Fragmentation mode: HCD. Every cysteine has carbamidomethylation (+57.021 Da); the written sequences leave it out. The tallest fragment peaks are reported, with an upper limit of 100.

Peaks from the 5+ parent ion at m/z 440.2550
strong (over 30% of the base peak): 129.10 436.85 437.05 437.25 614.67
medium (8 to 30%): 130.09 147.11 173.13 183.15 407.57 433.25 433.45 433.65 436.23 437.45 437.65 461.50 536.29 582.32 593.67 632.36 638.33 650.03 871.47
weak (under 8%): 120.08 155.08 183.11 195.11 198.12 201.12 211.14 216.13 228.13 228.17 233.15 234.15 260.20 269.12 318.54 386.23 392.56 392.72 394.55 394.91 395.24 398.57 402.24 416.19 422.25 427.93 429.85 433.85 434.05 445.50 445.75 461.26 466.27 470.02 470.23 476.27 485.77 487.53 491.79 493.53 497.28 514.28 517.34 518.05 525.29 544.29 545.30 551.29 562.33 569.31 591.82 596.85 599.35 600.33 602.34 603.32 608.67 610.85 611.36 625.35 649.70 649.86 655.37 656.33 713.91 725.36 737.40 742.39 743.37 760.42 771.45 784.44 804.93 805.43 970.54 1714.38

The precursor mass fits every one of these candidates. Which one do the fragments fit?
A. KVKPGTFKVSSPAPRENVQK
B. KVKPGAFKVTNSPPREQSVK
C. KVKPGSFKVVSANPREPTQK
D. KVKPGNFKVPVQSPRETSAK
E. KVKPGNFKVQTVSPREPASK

E

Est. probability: 0.99
Assignments: immonium F = 120.08; y1-18 = 129.10; y1-17 = 130.09; y1 = 147.11; b2-17 = 211.14; y2-18 = 216.13; b2 = 228.17; y2 = 234.15; int. PGN = 269.12; b7^2 = 386.23; y7^2 = 392.72; y4 = 402.24; int. PGNF = 416.19; y8^2 = 436.23; precursor-17^5 = 436.85; precursor-17^5+i = 437.05; precursor-17^5+2i = 437.25; precursor-17^5+3i = 437.45; int. SPRE = 470.23; y13^3 = 476.27; y9^2 = 485.77; y14^3 = 525.29; y10^2 = 536.29; int. PGNFK = 544.29; int. PREPA = 551.29; y16^3 = 582.32; y11-17^2 = 591.82; b16^3 = 599.35; y11^2 = 600.33; y17^3 = 614.67; int. PREPAS = 638.33; y12^2 = 649.86; b18^3 = 655.37; y13^2 = 713.91; b7 = 771.45; y7 = 784.44; y8 = 871.47; y9 = 970.54